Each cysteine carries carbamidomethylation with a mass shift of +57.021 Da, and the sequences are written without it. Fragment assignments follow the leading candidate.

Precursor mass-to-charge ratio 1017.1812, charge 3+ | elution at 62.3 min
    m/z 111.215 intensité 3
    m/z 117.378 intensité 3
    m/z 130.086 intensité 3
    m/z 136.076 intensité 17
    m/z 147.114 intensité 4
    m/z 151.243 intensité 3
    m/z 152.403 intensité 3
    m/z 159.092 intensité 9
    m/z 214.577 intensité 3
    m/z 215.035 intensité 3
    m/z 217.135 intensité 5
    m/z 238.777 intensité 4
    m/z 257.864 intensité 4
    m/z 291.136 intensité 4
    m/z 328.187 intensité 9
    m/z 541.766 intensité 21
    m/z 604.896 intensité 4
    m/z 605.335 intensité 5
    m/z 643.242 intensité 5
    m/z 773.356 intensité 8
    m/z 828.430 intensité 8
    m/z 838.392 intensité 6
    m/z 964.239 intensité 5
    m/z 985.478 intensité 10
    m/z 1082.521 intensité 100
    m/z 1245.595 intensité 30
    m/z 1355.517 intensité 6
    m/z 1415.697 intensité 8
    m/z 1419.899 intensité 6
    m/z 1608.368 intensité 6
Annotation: 147.114 = y1 +K; 838.392 = y7; 985.478 = y8 +F; 1082.521 = y9 +P; 541.766 = y9²⁺; 1245.595 = y10 +Y; 1415.697 = y12 +GL; 328.187 = b3 +VDI; 828.430 = b8; 130.086 = y1-NH3; 136.076 = Imm-Y; 159.092 = Imm-W
Possible sequences:
  VDIWSAGVTLYNITTGLYPFEGDNIYK: probable
PTMs: none
Monoisotopic mass: 3048.5121 Da
Precursor mass error: +3.2 ppm
Protein match: Serine/threonine-protein kinase STK11 (STK11, Q15831)
Location: 236-262
Organism: Homo sapiens
Stretches of unproven order: V1-I3, W4-V8, T9-T15, G16-L17, E21-Y26

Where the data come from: The sample derives from Homo sapiens. Proteins were digested with trypsin. Fragmentation was done with HCD.